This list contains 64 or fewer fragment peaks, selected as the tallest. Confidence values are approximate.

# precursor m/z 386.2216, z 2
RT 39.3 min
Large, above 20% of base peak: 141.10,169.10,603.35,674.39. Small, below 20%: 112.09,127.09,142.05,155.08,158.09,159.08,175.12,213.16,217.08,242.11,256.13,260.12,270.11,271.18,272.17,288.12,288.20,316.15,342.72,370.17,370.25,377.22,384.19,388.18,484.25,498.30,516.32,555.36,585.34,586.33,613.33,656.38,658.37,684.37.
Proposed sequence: PASEVLR
Reliability: 98%
Runners-up: none close
PTMs: none
Elemental formula: C33H58N10O11
Mass error: -0.0 ppm
Explained intensity: 91%
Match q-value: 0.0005
Source protein: Acetolactate synthase small subunit, mitochondrial (ILV6, P25605)
Precursor neutral mass: 770.429 Da
Specificity: one end was not made by the enzyme
Stretches of unproven order: E4-V5
Identified fragments: y1 +R = 175.12 | y2 +L = 288.20 | y4 +EV = 516.32 | y5 +S = 603.35 | y6 +A = 674.39 | b2 +PA = 169.10 | b3 +S = 256.13 | b5 +EV = 484.25 | y1-NH3 = 158.09 | y2-NH3 = 271.18 | y3-NH3 = 370.25 | y4-H2O = 498.30 | y5-H2O = 585.34 | y6-H2O = 656.38 | a2 = 141.10 | internal AS = 159.08 | internal VL = 213.16 | internal SE = 217.08 | internal ASE-H2O = 270.11 | internal ASE = 288.12 | internal SEV = 316.15 | R-NH3 immonium = 112.09

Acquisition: Source species: Saccharomyces cerevisiae. Percoll-gradient purified mitochondria from YPGlyA-grown cells, guanidine lysis, acetone precipitation, tryptic digestion; Evosep One with Orbitrap Exploris 480, DDA positive mode; searches include phosphoadenosine (HKSTY) and phosphorylation variable modifications. Proteolysis: trypsin.